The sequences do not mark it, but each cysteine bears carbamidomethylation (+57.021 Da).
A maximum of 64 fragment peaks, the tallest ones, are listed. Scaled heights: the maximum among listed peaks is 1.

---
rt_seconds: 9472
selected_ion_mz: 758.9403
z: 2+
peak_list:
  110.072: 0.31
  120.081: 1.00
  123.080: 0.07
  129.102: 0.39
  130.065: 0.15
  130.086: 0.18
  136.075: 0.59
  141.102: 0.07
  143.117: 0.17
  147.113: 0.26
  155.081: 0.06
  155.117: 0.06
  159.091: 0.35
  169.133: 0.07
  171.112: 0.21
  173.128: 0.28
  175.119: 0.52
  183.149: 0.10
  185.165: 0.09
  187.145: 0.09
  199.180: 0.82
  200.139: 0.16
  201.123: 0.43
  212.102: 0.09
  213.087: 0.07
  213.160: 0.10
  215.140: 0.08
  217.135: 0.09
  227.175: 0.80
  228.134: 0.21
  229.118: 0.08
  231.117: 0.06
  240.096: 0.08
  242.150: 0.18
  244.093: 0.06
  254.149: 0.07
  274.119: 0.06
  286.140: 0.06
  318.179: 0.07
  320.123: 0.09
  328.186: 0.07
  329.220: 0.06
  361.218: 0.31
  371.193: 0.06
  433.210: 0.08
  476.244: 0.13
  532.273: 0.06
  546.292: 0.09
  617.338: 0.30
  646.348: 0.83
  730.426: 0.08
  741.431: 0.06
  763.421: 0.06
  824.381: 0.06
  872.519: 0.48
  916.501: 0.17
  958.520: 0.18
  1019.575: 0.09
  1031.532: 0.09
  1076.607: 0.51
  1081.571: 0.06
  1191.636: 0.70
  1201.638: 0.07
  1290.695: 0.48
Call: LLVDGFLLGIDVSR (secure)
Modified residues: none | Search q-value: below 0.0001 | Species: Mus musculus | Observed mass: 1515.866 Da
Peak assignments: {"F immonium": 120.081, "int LG-CO": 143.117, "int LG": 171.112, "y1": 175.119, "int LV-CO": 185.165, "a2": 199.180, "int ID-CO": 201.123, "int LV": 213.160, "b2": 227.175, "int ID": 229.118, "int GID": 286.140, "int GFL": 318.179, "int DGF": 320.123, "int LVD": 328.186, "y3": 361.218, "int DGFL": 433.210, "y4": 476.244, "y6": 646.348, "y7-H2O": 741.431, "y8": 872.519, "y9": 1019.575, "y10": 1076.607, "y11": 1191.636, "y12": 1290.695}

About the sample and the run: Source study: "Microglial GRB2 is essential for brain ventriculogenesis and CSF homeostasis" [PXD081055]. Organism of origin: Mus musculus. Conditions of this sample: material: whole brain; genotype: microglia-specific Grb2 knockout (Cx3cr1-Cre Grb2 fl/fl); health: hydrocephalus. Enzyme used for proteolysis: trypsin. The instrument was Q Exactive Plus, and the fragmentation method was HCD.